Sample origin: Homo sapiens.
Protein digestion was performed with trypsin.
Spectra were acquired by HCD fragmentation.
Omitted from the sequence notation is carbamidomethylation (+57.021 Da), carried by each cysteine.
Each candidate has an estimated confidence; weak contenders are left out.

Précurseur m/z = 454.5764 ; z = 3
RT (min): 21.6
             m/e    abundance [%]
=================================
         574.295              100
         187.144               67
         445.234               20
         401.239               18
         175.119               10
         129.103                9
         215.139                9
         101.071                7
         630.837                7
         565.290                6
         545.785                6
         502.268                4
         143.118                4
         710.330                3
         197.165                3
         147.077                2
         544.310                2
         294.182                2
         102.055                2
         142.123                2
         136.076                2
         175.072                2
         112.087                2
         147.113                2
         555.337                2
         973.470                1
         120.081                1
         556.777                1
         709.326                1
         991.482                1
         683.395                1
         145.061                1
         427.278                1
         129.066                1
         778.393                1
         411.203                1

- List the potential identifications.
  TLGSSDTQQLRR, secure, 99%

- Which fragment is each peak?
  175.12  y(1) +R
401.24  y(6)++
502.27  y(8)++ +SD
545.79  y(9)++ +S
574.30  y(10)++ +G
630.84  y(11)++ +L
215.14  b(2) +TL
427.28  y(3)-NH3
555.34  y(4)-NH3
683.40  y(5)-NH3
565.29  y(10)-H2O++
187.14  a(2)
145.06  GS internal
147.08  SS-CO internal
175.07  SS internal
101.07  imm(Q)
112.09  imm(R-NH3)